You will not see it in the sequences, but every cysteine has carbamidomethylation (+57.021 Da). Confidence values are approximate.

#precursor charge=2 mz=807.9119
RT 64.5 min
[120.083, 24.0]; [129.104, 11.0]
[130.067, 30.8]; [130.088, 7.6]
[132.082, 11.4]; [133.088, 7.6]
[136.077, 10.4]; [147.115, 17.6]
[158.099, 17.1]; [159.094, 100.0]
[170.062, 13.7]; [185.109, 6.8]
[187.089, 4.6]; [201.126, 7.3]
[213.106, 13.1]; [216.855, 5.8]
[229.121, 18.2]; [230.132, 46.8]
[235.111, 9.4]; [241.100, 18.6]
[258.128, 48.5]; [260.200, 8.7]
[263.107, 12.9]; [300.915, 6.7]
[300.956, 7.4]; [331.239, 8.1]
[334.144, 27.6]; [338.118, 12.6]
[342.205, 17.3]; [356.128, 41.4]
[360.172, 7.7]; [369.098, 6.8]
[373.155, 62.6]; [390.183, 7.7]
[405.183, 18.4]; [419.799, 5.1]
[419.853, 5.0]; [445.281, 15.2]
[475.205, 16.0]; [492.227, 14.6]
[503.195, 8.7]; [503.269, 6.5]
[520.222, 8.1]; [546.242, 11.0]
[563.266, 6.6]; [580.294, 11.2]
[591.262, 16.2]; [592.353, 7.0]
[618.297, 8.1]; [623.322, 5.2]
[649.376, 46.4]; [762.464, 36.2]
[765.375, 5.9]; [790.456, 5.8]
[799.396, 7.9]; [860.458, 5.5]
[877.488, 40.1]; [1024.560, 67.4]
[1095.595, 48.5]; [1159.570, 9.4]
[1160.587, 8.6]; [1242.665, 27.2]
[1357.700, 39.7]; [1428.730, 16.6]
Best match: WADFAFEVGFNAIK
How sure: 0.99
Modifications: none; Elemental formula: C79H107N17O20; Calculated monoisotopic mass: 1613.7878 Da; Precursor error: +13.3 ppm; Explained intensity: 68%; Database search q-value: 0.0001; Residues the ladder does not order: E7-V8
Fragment annotation:
[120.083, 24.0] = imm. F; [129.104, 11.0] = y1-H2O+
[130.067, 30.8] = ?; [130.088, 7.6] = y1-NH3+
[132.082, 11.4] = ?; [133.088, 7.6] = ?
[136.077, 10.4] = ?; [147.115, 17.6] = y1+
[158.099, 17.1] = ?; [159.094, 100.0] = imm. W
[170.062, 13.7] = ?; [185.109, 6.8] = ?
[187.089, 4.6] = ?; [201.126, 7.3] = int. EV-CO
[213.106, 13.1] = ?; [216.855, 5.8] = ?
[229.121, 18.2] = int. EV; [230.132, 46.8] = a2+
[235.111, 9.4] = int. DF-CO; [241.100, 18.6] = ?
[258.128, 48.5] = b2+; [260.200, 8.7] = y2+
[263.107, 12.9] = int. DF; [300.915, 6.7] = ?
[300.956, 7.4] = ?; [331.239, 8.1] = y3+
[334.144, 27.6] = int. ADF; [338.118, 12.6] = ?
[342.205, 17.3] = ?; [356.128, 41.4] = ?
[360.172, 7.7] = ?; [369.098, 6.8] = ?
[373.155, 62.6] = b3+; [390.183, 7.7] = int. GFNA
[405.183, 18.4] = int. ADFA; [419.799, 5.1] = ?
[419.853, 5.0] = ?; [445.281, 15.2] = y4+
[475.205, 16.0] = ?; [492.227, 14.6] = a4+
[503.195, 8.7] = ?; [503.269, 6.5] = ?
[520.222, 8.1] = b4+; [546.242, 11.0] = ?
[563.266, 6.6] = a5+; [580.294, 11.2] = ?
[591.262, 16.2] = b5+; [592.353, 7.0] = y5+
[618.297, 8.1] = ?; [623.322, 5.2] = ?
[649.376, 46.4] = y6+; [762.464, 36.2] = ?
[765.375, 5.9] = ?; [790.456, 5.8] = ?
[799.396, 7.9] = parent-NH3++; [860.458, 5.5] = y8-NH3+
[877.488, 40.1] = y8+; [1024.560, 67.4] = y9+
[1095.595, 48.5] = y10+; [1159.570, 9.4] = ?
[1160.587, 8.6] = ?; [1242.665, 27.2] = y11+
[1357.700, 39.7] = y12+; [1428.730, 16.6] = y13+

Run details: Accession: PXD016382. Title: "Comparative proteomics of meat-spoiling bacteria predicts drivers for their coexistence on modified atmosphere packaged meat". Sample details: material: bacterial cells; medium: meat simulation medium; time: exponential growth phase. The protein sample was treated with trypsin for digestion. Setup: Q Exactive HF-X, HCD.